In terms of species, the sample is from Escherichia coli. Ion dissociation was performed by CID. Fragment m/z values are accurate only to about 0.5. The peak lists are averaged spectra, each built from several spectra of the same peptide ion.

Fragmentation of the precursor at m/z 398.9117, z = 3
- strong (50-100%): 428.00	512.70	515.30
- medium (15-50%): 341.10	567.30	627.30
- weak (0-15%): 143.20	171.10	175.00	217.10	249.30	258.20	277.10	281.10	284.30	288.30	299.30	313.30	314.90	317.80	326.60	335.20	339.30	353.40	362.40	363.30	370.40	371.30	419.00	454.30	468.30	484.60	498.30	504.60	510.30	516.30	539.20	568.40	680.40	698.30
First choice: AVGLPEIQVIR
Estimated probability: 99%
Modified residues: none; Formula: C54H95N15O15; Calculated mass: 1193.7132 Da; Backbone bonds with an ion: 6 of 10; Protein match: Periplasmic murein peptide-binding protein MppA (mppA, P77348); Residues: 53-63; Taxon: Escherichia coli; Residues whose order the peaks leave open: A1-V2, G3-L4, P5-E6, Q8-V9
Ion assignments: 143.20 [a2], 171.10 [b2], 175.00 [y1], 258.20 [y4++], 284.30 [b6++], 288.30 [y2], 314.90 [y5++], 341.10 [b7++ or b4], 428.00 [y7++], 454.30 [b9++], 498.30 [y4-NH3], 512.70 [y9++], 515.30 [y4], 516.30 [y4 M+1], 567.30 [b6], 568.40 [b6 M+1], 680.40 [b7]